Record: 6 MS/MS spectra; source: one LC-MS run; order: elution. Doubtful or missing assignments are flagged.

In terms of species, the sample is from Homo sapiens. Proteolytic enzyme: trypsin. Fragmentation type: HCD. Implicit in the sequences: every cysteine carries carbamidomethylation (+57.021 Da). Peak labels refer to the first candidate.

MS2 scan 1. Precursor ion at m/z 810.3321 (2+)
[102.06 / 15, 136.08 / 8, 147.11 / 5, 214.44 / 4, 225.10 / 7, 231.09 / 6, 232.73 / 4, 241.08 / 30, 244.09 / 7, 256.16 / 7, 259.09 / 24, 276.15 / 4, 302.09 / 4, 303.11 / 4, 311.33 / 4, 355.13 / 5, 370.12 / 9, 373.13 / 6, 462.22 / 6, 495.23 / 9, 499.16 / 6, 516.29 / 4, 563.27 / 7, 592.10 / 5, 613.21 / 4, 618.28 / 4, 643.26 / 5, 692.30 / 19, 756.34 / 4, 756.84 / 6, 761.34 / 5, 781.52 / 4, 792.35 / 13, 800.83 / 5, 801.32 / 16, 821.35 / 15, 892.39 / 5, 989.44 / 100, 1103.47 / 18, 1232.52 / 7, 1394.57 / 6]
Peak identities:
m/z 147.11: y(1) +K
m/z 276.15: y(2) +E
m/z 462.22: y(4) +GE
m/z 563.27: y(5) +T
m/z 692.30: y(6) +E
m/z 821.35: y(7) +E
m/z 892.39: y(8) +A
m/z 989.44: y(9) +P
m/z 495.23: y(9)^2
m/z 1103.47: y(10) +N
m/z 1232.52: y(11) +E
m/z 259.09: b(2) +Q(deam)E
m/z 241.08: b(2)-18
m/z 370.12: b(3)-18
m/z 499.16: b(4)-18
m/z 613.21: b(5)-18
m/z 102.06: a(1)
m/z 231.09: a(2)
m/z 801.32: precursor-18^2
m/z 244.09: internal EN
m/z 355.13: internal EEN-18
m/z 373.13: internal EEN
Top hit: Q(deam)EEENPAEETGEEK - almost certain, 99%
Molecular formula: C64H98N16O33 | Precursor mass error: +0.9 ppm | Share of listed intensity explained: 76% | Cleavages seen: 11 of 13 | Precursor neutral mass: 1618.650 Da

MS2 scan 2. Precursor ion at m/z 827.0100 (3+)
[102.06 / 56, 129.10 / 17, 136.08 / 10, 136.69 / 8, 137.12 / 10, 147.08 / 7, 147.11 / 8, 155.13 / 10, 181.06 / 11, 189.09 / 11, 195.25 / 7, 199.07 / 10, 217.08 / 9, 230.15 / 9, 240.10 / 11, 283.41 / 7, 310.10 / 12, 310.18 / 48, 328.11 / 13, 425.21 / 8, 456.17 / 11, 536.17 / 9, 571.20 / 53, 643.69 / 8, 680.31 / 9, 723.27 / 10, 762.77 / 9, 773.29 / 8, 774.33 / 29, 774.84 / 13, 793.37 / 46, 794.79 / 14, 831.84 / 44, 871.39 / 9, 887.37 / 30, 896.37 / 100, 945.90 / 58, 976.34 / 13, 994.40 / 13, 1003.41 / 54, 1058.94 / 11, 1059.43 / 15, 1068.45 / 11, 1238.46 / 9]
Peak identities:
m/z 147.11: y(1) +K
m/z 310.18: y(2) +Y
m/z 793.37: y(7)
m/z 774.33: y(14)^2
m/z 831.84: y(15)^2 +D
m/z 896.37: y(16)^2 +E
m/z 945.90: y(17)^2 +V
m/z 1003.41: y(18)^2 +D
m/z 217.08: b(2) +ES
m/z 129.10: y(1)-18
m/z 147.08: y(2)-17^2
m/z 887.37: y(16)-18^2
m/z 994.40: y(18)-18^2
m/z 199.07: b(2)-18
m/z 328.11: b(3)-18
m/z 456.17: b(4)-18
m/z 571.20: b(5)-18
m/z 102.06: a(1)
m/z 189.09: a(2)
m/z 136.08: Y immonium
Top hit: ESEQDVEDSQN(deam)HTGEPVGDDYK - about even, 60% or ESEQDVEDSQ(deam)NHTGEPVGDDYK - less likely, 25%
Localization is not certain.
Precursor neutral mass: 2478.008 Da

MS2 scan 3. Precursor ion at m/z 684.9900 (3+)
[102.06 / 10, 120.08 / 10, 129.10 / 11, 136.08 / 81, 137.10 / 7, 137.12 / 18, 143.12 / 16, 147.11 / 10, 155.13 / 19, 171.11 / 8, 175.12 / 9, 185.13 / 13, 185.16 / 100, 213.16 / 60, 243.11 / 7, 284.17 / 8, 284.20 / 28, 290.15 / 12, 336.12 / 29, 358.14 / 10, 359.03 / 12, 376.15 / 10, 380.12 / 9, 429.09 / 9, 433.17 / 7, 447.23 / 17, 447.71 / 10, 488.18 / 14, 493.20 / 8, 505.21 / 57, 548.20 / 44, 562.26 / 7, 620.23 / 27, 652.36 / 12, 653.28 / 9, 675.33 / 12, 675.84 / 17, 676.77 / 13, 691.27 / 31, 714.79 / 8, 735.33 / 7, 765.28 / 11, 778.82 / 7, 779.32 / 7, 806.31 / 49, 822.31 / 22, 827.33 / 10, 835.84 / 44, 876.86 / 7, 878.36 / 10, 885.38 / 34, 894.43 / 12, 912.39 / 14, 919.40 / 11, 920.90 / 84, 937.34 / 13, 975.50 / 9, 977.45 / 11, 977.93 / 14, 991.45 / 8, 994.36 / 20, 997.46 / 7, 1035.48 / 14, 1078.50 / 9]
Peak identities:
m/z 147.11: y(1) +K
m/z 714.79: y(11)^2
m/z 778.82: y(12)^2 +Q
m/z 835.84: y(13)^2 +N
m/z 885.38: y(14)^2 +V
m/z 920.90: y(15)^2 +A
m/z 977.45: y(16)^2 +L
m/z 213.16: b(2) +VL
m/z 284.20: b(3) +A
m/z 129.10: y(1)-18
m/z 827.33: y(13)-17^2
m/z 876.86: y(14)-17^2
m/z 912.39: y(15)-17^2
m/z 185.16: a(2)
m/z 143.12: internal AV-28
m/z 171.11: internal AV
m/z 185.13: internal LA
m/z 243.11: internal NQ
m/z 102.06: E immonium
m/z 136.08: Y immonium
m/z 779.32: y(12)^2 iso1
Top hit: VLAVNQEN(deam)EQLMEDYEK - about even, 40% or VLAVNQENEQ(deam)LMEDYEK - less likely, 25% or VLAVN(deam)QENEQLMEDYEK - less likely, 10% or VLAVNQ(deam)ENEQLMEDYEK - less likely, 10%
Localization is not certain.
Precursor neutral mass: 2051.948 Da

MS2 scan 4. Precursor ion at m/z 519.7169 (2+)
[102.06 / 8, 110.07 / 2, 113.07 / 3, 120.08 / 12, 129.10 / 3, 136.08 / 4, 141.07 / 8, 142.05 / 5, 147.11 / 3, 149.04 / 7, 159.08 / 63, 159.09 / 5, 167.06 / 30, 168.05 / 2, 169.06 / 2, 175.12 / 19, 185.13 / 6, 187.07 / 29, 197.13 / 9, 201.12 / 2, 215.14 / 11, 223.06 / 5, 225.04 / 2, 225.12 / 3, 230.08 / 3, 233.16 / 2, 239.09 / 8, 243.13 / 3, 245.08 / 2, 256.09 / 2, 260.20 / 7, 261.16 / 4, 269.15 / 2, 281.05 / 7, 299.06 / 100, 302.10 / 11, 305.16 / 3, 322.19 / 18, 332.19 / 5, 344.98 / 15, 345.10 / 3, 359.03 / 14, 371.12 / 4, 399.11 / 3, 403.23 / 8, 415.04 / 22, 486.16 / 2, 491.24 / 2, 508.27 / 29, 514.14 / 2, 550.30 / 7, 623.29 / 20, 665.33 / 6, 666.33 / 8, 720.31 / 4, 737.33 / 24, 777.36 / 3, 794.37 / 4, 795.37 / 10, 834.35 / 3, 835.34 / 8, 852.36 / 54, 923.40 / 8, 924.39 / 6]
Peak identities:
m/z 175.12: y(1) +R
m/z 322.19: y(2) +F
m/z 508.27: y(3) +W
m/z 623.29: y(4) +D
m/z 737.33: y(5) +N
m/z 852.36: y(6) +D
m/z 923.40: y(7) +A
m/z 187.07: b(2) +N(deam)A
m/z 302.10: b(3) +D
m/z 305.16: y(2)-17
m/z 491.24: y(3)-17
m/z 720.31: y(5)-17
m/z 834.35: y(6)-18
m/z 835.34: y(6)-17
m/z 169.06: b(2)-18
m/z 399.11: b(4)-17
m/z 514.14: b(5)-17
m/z 159.08: a(2)
m/z 230.08: internal DN
m/z 345.10: internal DND
m/z 120.08: F immonium
m/z 159.09: W immonium
Top hit: N(deam)ADNDWFR - almost certain, 99%
Molecular formula: C45H59N13O16 | Precursor mass error: -1.0 ppm | Share of listed intensity explained: 47% | Cleavages seen: 7 of 7 | Precursor neutral mass: 1037.419 Da

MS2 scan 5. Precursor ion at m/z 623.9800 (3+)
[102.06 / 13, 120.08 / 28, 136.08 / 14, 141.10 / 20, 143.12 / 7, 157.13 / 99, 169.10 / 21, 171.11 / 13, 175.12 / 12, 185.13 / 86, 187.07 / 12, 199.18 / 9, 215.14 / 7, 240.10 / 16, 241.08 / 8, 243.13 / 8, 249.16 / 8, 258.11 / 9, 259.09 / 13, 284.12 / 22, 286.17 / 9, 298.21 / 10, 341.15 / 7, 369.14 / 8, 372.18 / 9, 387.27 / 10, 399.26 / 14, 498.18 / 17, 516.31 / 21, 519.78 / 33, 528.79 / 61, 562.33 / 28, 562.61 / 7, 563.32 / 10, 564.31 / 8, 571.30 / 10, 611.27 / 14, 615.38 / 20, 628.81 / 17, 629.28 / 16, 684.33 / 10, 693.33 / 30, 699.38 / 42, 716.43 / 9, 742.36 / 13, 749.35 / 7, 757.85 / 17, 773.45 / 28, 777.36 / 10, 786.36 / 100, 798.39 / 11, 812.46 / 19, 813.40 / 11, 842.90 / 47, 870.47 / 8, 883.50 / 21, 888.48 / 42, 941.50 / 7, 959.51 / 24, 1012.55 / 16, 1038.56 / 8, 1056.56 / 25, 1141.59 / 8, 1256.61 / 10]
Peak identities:
m/z 175.12: y(1) +R
m/z 387.27: y(3) +LV
m/z 516.31: y(4) +E
m/z 615.38: y(5) +V
m/z 716.43: y(6) +T
m/z 773.45: y(7) +G
m/z 888.48: y(8) +D
m/z 959.51: y(9) +A
m/z 1056.56: y(10) +P
m/z 528.79: y(10)^2
m/z 564.31: y(11)^2 +A
m/z 870.47: y(16)^2
m/z 258.11: b(2) +EQ
m/z 629.28: b(5) +EEL
m/z 742.36: b(6) +L
m/z 813.40: b(7) +A
m/z 941.50: y(9)-18
m/z 1038.56: y(10)-18
m/z 519.78: y(10)-18^2
m/z 240.10: b(2)-18
m/z 241.08: b(2)-17
m/z 369.14: b(3)-18
m/z 498.18: b(4)-18
m/z 611.27: b(5)-18
m/z 102.06: a(1)
m/z 284.12: internal PAD
m/z 298.21: internal LLA
m/z 341.15: internal PADG
m/z 372.18: internal EEL
Top hit: EQEELLAPADGTVELVR picked at isotope +1 - highly likely, 90%
Molecular formula: C80H133N21O30 | Share of listed intensity explained: 38% | Cleavages seen: 13 of 16 | Precursor neutral mass: 1868.918 Da (M+1 peak)

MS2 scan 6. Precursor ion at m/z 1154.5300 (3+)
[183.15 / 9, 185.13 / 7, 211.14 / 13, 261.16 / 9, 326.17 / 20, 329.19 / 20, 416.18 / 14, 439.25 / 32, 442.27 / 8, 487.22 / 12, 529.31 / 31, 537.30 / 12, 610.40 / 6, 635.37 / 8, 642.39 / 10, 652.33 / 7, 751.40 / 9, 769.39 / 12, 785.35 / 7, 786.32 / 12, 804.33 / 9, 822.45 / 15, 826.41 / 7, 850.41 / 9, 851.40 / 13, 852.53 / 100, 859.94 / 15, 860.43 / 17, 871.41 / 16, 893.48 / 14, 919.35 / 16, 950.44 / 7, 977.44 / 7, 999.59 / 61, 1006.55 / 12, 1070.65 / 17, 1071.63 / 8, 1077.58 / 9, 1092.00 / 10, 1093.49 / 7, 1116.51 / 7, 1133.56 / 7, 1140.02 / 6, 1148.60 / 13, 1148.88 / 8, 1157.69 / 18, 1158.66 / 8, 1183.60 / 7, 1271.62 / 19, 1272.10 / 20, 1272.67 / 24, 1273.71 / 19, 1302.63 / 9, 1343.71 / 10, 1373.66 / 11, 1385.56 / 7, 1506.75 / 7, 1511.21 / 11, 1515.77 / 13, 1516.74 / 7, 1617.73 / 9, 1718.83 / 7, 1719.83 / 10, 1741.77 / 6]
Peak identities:
m/z 329.19: y(3) +GPR
m/z 442.27: y(4) +L
m/z 529.31: y(5) +S
m/z 642.39: y(6) +L
m/z 852.53: y(8) +PL
m/z 999.59: y(9) +F
m/z 1070.65: y(10) +A
m/z 1272.67: y(12) +DS
m/z 1343.71: y(13) +A
m/z 1271.62: y(24)^2
m/z 416.18: b(4)
m/z 487.22: b(5) +A
m/z 804.33: b(8) +STE
m/z 919.35: b(9) +D
m/z 786.32: b(8)-18
m/z 183.15: internal PL-28
m/z 211.14: internal PL
Top hit: ASQEASTEDPSGEQAQEEDQADSAFPLLSLGPR picked at isotope +1 - highly likely, 85%
Molecular formula: C143H222N40O60 | Share of listed intensity explained: 43% | Cleavages seen: 13 of 32 | Precursor neutral mass: 3460.568 Da (M+1 peak)